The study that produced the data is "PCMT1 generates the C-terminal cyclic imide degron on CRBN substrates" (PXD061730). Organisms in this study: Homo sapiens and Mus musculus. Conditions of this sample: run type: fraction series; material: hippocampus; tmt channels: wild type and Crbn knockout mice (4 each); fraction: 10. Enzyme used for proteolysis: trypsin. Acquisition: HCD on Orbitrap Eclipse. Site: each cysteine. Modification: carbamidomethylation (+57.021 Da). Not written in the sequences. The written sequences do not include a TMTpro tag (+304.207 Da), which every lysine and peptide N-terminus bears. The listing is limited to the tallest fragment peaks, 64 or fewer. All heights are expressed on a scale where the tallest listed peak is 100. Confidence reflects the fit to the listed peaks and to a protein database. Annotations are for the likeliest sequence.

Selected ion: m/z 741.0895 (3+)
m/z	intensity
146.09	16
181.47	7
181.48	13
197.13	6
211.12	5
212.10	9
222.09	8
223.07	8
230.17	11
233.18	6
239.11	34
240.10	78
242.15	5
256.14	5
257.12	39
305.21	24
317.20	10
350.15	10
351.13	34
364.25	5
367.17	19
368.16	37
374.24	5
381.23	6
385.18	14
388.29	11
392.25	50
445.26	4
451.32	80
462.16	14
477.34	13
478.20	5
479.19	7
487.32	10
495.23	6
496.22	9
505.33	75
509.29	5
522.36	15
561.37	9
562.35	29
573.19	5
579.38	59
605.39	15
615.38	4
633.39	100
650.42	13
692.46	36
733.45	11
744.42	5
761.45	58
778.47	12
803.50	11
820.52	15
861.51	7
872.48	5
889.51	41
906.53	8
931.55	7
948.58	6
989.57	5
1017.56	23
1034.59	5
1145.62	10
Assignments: {"242.15": "int(LQ)", "257.12": "int(QQ)", "305.21": "intact tag", "364.25": "a1", "385.18": "int(QQQ)", "392.25": "b1", "451.32": "y1", "477.34": "a2", "487.32": "b2-H2O", "505.33": "b2", "561.37": "y2-H2O", "562.35": "y2-NH3", "579.38": "y2", "605.39": "a3", "615.38": "b3-H2O", "633.39": "b3", "692.46": "y3", "733.45": "a4", "744.42": "b4-NH3", "761.45": "b4", "803.50": "y4-NH3", "820.52": "y4", "861.51": "a5", "872.48": "b5-NH3", "889.51": "b5", "931.55": "y5-NH3", "948.58": "y5", "989.57": "a6", "1017.56": "b6", "1145.62": "b7"}
Call: SLQQQQQQQQLQK
Chance of being right: 99%
Modified residues: only the fixed ones; Precursor mass error: -0.2 ppm; Matched intensity: 63%; Bond coverage: 12 of 12; Neutral mass: 2220.247 Da; Residues whose order the peaks leave open: none